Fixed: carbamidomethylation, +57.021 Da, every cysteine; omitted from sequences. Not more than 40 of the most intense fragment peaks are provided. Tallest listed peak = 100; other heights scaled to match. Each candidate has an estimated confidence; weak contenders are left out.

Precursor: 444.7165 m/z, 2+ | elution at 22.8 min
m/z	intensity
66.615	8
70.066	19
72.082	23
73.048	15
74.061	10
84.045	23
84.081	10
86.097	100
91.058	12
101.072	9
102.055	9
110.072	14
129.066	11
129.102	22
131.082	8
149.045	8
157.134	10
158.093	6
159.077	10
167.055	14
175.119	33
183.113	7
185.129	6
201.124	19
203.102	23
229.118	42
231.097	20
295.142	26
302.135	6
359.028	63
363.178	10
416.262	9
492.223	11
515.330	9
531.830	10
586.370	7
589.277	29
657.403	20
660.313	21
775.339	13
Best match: LDAPEGMR (prob. 99%)
Modified residues: none
Calculated monoisotopic mass: 887.4171 Da
Precursor mass error: +1.5 ppm
Source protein: Phosphotransferase (MXAN_1290, Q1DCS6)
Protein's organism: Myxococcus xanthus
Assignments:
66.615	8	unknown
70.066	19	immonium P
72.082	23	unknown
73.048	15	unknown
74.061	10	unknown
84.045	23	immonium E-H2O
84.081	10	unknown
86.097	100	immonium L/I
91.058	12	unknown
101.072	9	unknown
102.055	9	immonium E
110.072	14	unknown
129.066	11	unknown
129.102	22	unknown
131.082	8	unknown
149.045	8	unknown
157.134	10	unknown
158.093	6	y1-NH3+
159.077	10	unknown
167.055	14	unknown
175.119	33	y1+
183.113	7	unknown
185.129	6	unknown
201.124	19	a2+
203.102	23	unknown
229.118	42	b2+
231.097	20	unknown
295.142	26	y5++
302.135	6	unknown
359.028	63	unknown
363.178	10	y3+
416.262	9	unknown
492.223	11	y4+
515.330	9	unknown
531.830	10	unknown
586.370	7	unknown
589.277	29	y5+
657.403	20	unknown
660.313	21	y6+
775.339	13	y7+

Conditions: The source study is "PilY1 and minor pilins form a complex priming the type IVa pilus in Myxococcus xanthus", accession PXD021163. Material from Myxococcus xanthus DK 1622 was analysed. Recorded for this sample: strain: DK1622 derivative. Protease used: trypsin. The data come from Q Exactive.